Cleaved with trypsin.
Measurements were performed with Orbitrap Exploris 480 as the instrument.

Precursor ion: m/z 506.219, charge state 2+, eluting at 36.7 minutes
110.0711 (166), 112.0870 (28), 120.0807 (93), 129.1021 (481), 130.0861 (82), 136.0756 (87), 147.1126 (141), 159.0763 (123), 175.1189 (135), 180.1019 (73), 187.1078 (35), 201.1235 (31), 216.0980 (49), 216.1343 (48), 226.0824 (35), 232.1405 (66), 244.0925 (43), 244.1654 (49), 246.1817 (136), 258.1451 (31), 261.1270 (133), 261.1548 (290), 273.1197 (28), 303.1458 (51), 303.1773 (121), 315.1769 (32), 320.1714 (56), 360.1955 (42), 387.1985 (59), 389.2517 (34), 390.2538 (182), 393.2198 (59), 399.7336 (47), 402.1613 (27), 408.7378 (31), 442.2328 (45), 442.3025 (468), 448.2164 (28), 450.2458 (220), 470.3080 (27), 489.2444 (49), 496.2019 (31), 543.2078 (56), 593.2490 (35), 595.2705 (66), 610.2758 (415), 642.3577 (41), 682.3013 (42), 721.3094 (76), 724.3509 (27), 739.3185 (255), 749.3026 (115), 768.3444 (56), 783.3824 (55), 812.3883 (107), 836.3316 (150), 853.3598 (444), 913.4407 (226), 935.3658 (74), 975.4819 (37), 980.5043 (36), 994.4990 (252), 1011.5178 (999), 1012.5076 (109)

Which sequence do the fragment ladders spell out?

Neutral mass 1010.423 Da (precursor m/z 506.219, 2+).

y ions read from the C-terminal end; the starting point is water plus a proton (19.018):
y1 175.1189: +156.1011 = R
y2 232.1405: +57.0216 = G
y3 303.1773: +71.0368 = A
y4 450.2458: +147.0685 = F
y5 610.2758: +160.0300 = C(+57.02)
y6 739.3185: +129.0427 = E
y7 853.3598: +114.0413 = N
Intact peptide (MH+) less the final y ion: 158.07 = maybe A + S, or G + T; order not shown

b series, N-terminal end first, starting from the mass of a proton (1.007):
b2 159.0763: +158.0690 = maybe A + S, or G + T; order not shown
b3 273.1197: +114.0434 = N
b4 402.1613: +129.0416 = E

Putting the steps together: <gap 158.0690>NEC[+57.0215]FAGR. This is not a full sequence.

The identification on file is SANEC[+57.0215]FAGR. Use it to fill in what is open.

Gap 158.0690 -> SA (158.069)
Its calculated mass is 1010.424 Da, and the precursor gives 1010.423.

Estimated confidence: very high, 99%
Identified fragments: 853.3598: y(7); 610.2758: y(5); 739.3185: y(6); 450.2458: y(4); 836.3316: y(7)-NH3; 175.1189: y(1); 159.0763: b(2); 303.1773: y(3); 120.0807: Imm-F; 721.3094: y(6)-H2O; 232.1405: y(2); 593.2490: y(5)-NH3; 273.1197: b(3); 112.0870: Imm-R-NH3; 402.1613: b(4)